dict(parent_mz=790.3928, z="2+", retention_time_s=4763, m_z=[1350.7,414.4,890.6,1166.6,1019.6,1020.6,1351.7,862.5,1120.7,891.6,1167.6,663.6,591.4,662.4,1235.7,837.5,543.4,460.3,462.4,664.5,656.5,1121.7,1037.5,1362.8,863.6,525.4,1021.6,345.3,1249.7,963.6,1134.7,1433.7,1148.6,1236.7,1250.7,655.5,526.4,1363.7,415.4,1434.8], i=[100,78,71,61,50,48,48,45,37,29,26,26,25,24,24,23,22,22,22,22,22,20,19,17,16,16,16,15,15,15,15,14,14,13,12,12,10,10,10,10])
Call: TKDDTEFSLEPVAK, 0.99
Calculated mass: 1578.7777 Da
Matched intensity: 73%
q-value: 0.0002
Taxon: Bdellovibrio bacteriovorus
Observed mass: 1578.771 Da
Labelled peaks:
414.4  y4
543.4  y5
656.5  y6
890.6  y8
1019.6  y9
1120.7  y10
1235.7  y11
1350.7  y12
345.3  b3
460.3  b4
837.5  b7
1037.5  b9
1166.6  b10
1362.8  b12
1433.7  b13
525.4  y5-H2O
1148.6  b10-H2O
662.4  a6
415.4  y4+i
891.6  y8+i
1121.7  y10+i
1167.6  b10+i
1236.7  y11+i
1351.7  y12+i
1363.7  b12+i
1434.8  b13+i

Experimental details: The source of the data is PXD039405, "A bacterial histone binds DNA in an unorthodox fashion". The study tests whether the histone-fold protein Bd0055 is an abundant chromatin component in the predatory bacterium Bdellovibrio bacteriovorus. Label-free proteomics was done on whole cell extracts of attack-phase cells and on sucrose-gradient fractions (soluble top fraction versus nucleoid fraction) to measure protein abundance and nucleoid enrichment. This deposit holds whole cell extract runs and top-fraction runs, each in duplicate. Sample conditions: organism: Bdellovibrio bacteriovorus; material: cells; extract: sucrose gradient top fraction (soluble cytosolic proteins); method: LTQ Orbitrap Velos, CID, 120 min stepped gradient. Digested with trypsin. Fragmentation type: CID. The fragment scans are low resolution (about ±0.5 m/z).